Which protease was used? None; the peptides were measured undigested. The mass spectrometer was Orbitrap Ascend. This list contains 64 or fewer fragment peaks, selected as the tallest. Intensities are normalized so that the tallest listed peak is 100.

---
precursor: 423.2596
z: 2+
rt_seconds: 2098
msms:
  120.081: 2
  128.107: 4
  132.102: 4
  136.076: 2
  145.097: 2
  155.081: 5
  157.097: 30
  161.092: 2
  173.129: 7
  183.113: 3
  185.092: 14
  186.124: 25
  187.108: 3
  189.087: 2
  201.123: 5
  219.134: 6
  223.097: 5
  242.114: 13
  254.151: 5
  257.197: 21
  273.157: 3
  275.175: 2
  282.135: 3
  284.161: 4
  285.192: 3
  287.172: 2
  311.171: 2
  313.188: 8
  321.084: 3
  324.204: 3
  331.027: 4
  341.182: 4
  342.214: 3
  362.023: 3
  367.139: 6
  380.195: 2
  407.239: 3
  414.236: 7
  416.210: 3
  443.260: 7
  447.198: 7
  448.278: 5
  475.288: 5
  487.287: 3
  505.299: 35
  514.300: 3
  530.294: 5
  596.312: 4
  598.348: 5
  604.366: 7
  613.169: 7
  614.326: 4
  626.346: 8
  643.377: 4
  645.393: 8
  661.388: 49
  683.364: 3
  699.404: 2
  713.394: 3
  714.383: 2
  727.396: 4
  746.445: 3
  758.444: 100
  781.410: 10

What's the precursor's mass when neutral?
844.505 Da, which is the difference m/z − 1.00728 multiplied by 2.

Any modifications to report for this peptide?
None.

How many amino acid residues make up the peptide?
Its length is 9 residues.

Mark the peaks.
y1	132.102
y2	219.134
y4	448.278
y5	505.299
y6	604.366
y7	661.388
y2-H2O	201.123
y5-H2O	487.287
y7-H2O	643.377
internal VGK	285.192
internal GKT	287.172
internal GVGK	342.214

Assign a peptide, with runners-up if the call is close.
AIGVGKTSL (confidence 0.99)

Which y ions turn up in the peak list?
y1, y2, y4, y5, y6 and y7.

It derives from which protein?
Ras-related protein Rab-7b (RAB7B, Q96AH8), residues 16 to 24.